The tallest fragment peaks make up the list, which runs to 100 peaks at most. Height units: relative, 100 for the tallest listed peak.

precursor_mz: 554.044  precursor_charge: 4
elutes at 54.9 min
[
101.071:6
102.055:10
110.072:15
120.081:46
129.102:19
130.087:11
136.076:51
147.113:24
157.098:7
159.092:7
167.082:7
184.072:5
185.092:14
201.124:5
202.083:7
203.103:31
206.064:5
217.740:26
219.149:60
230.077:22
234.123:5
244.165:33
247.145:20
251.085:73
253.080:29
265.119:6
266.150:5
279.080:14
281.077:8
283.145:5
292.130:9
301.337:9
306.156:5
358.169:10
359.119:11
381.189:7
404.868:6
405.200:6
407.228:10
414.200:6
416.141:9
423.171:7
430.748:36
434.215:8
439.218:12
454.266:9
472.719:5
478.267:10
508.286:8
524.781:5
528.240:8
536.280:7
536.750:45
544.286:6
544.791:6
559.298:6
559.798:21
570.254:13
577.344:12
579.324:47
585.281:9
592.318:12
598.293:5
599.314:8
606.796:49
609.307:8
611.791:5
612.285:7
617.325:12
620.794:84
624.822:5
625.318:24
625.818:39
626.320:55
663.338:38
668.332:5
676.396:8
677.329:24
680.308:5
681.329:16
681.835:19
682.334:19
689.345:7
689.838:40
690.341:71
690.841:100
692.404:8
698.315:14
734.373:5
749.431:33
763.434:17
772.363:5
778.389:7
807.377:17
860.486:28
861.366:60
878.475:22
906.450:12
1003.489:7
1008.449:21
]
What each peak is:
147.113 → y1 +K
244.165 → y2 +P
407.228 → y3 +Y
478.267 → y4 +A
676.396 → y6 +VV
763.434 → y7 +S
860.486 → y8 +P
430.748 → y8++
807.377 → b6
472.719 → b7++ +H
536.750 → b9++ +AG
358.169 → b9+++
585.281 → b10++ +P
620.794 → b11++ +A
414.200 → b11+++
677.329 → b12++ +I
129.102 → y1-H2O
130.087 → y1-NH3
528.240 → b9-NH3++
611.791 → b11-H2O++
612.285 → b11-NH3++
668.332 → b12-H2O++
102.055 → a1
454.266 → internal PSVVA
617.325 → internal PSVVAY
110.072 → Imm-H
136.076 → Imm-Y
Candidate: Q(+0.98)RRYSDHAGPAIPSVVAYPK (high, 90%)
Mods: deamidation on Q1
Molecular formula: C99H153N29O29
Calculated mass: 2212.1389 Da
Bond coverage: 12 of 19
From protein: MAP/microtubule affinity-regulating kinase 3 (Mark3, Q03141)
Location: 415-434
Neutral mass: 2212.147 Da
Order taken from the database: Q1-D6, A8-G9

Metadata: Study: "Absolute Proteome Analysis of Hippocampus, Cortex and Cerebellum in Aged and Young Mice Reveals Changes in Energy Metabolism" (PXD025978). The sample material stems from Mus musculus. Sample conditions: strain: C57BL/10J; extract: SDS lysate, MED FASP LysC and trypsin digest. The sample was digested using trypsin. Acquisition details: instrument Q Exactive HF, fragmentation HCD.